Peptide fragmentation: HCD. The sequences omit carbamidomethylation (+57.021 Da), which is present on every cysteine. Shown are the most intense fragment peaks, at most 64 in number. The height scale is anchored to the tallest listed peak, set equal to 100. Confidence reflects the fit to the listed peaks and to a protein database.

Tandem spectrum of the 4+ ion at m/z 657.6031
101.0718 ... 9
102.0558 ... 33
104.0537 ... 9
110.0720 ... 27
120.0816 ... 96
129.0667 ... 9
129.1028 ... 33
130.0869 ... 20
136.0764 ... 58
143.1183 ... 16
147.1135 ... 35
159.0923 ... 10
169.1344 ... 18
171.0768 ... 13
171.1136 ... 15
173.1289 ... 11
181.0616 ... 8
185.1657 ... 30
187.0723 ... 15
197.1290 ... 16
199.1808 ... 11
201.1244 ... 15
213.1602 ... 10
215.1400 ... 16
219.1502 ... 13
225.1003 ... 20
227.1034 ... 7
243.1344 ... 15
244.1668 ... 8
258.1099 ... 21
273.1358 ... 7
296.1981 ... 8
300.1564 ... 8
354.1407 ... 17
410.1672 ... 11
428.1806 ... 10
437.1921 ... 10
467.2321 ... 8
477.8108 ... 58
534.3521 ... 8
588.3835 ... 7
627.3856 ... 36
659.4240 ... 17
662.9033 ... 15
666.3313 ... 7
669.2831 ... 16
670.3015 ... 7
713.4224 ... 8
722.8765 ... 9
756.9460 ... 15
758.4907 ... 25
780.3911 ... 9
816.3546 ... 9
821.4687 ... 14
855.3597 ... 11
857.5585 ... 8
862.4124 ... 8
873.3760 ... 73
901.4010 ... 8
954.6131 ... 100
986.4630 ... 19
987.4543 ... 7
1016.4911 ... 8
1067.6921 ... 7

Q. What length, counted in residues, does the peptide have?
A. Peptide length = 25 residues.

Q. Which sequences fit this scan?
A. SHELSDFGLESTAGEIPVVAIRTAK (prob. 0.99)

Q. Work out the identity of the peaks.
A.
ion	m/z
y9	954.6131
immonium F	120.0816
b8	873.3760
y9 2+	477.8108
y12 2+	627.3856
y1	147.1135
immonium E	102.0558
y1-H2O	129.1028
immonium H	110.0720
y7	758.4907
int AGE	258.1099
b2	225.1003
y1-NH3	130.0869
b9	986.4630
int PV-CO	169.1344
b3	354.1407
y6	659.4240
int GL-CO	143.1183
int EL-CO	215.1400
int PV	197.1290
b6	669.2831
int GE	187.0723
int GL	171.1136
int EL	243.1344
y2-NH3	201.1244
y13 2+	662.9033
y15 2+	756.9460
y16 2+	821.4687
b8-H2O	855.3597
b8 2+	437.1921
b7	816.3546
int AG	129.0667
int AG-CO	101.0718
y8	857.5585
b4	467.2321
int GLE	300.1564
y10 2+	534.3521
y14 2+	713.4224
int PVV	296.1981
y5	588.3835
y10	1067.6921

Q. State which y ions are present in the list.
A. y1, y5, y6, y7, y8, y9, y10, y12, y13, y14, y15 and y16.

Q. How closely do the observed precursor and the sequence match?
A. m/z calculated: 657.5973. Resulting error: +8.8 ppm.

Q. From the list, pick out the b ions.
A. b2, b3, b4, b6, b7, b8 and b9.

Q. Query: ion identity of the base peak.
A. Ion: y9. m/z: 954.6131. Corresponds to the last 9 residues (PVVAIRTAK), charge 1+.